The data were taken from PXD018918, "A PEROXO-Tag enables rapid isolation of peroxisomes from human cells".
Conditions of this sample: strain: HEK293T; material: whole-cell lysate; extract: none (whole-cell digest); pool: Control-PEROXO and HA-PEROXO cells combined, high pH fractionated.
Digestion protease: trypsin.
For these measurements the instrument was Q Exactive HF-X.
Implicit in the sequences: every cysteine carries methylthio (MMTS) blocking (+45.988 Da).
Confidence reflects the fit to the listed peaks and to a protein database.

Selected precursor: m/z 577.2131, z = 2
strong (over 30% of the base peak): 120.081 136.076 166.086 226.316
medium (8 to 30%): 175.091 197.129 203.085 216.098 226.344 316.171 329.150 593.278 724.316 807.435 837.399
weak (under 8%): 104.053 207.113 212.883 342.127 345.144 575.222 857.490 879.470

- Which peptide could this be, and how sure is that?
  SQETECTYF (high)

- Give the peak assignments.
  120.08: imm F, 136.08: imm Y, 166.09: y(1), 216.10: b(2), 329.15: y(2), 345.14: b(3)

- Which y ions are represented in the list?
  y1 and y2.